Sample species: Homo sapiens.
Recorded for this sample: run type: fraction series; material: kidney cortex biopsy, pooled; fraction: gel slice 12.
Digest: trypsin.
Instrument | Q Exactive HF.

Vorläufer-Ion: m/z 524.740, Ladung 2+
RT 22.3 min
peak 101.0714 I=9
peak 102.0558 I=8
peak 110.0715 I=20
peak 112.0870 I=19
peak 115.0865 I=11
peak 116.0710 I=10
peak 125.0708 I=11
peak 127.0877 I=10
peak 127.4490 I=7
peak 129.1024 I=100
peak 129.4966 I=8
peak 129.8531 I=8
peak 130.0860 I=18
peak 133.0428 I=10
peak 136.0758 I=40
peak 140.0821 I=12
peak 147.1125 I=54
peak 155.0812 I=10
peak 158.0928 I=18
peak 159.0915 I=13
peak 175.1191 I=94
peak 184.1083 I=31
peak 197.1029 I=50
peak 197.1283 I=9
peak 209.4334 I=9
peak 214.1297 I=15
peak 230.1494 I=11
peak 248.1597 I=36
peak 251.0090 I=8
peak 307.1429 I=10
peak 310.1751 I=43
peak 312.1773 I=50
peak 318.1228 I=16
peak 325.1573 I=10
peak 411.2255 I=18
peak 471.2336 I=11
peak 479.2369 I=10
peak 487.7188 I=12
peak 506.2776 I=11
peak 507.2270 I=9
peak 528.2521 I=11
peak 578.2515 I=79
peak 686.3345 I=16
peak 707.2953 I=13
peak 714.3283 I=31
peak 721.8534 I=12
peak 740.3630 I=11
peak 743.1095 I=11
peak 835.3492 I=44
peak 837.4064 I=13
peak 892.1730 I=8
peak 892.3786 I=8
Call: GRQEGWC(+57.02)R [very high, 99%]
Elemental formula: C42H65N17O13S; Calculated monoisotopic mass: 1047.4668 Da; Observed mass: 1047.465 Da
Ions assigned: 101.07 (Q immonium), 102.06 (E immonium), 112.09 (R-NH3 immonium), 133.04 (C(cam) immonium), 158.09 (y1-NH3), 159.09 (W immonium), 175.12 (y1), 197.10 (b2-NH3), 214.13 (b2), 318.12 (y2-NH3), 325.16 (b3-NH3), 471.23 (b4), 487.72 (y7-NH3²⁺), 528.25 (b5), 578.25 (y4), 686.33 (a6), 707.30 (y5), 714.33 (b6), 835.35 (y6)